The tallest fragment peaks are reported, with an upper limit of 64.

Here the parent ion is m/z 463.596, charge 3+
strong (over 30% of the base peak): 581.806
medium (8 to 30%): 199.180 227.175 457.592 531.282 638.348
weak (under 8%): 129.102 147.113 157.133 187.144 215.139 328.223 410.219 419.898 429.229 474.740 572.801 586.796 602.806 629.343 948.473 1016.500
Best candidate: LLTLEGRTGTAEK
Estimated probability: 0.99
Elemental formula: C59H105N17O21; Intensity explained: 95%; Bond coverage: 6 of 12; Neutral mass: 1387.766 Da; Order not shown by the fragments: G6-E12
Fragment matches: 129.102: y_1-H2O, 147.113: y_1, 187.144: int(LT-CO), 199.180: a_2, 215.139: int(LT), 227.175: b_2, 328.223: b_3, 410.219: y_8^2, 457.592: prec-H2O^3, 474.740: y_9^2, 531.282: y_10^2, 572.801: y_11-H2O^2, 581.806: y_11^2, 629.343: y_12-H2O^2, 638.348: y_12^2, 948.473: y_9

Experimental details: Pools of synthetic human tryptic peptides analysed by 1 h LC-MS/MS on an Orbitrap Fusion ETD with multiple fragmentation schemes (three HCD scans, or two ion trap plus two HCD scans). Sample details: run type: standard. The peptide ions were fragmented by HCD. No biological sample was used; the peptides were synthesised.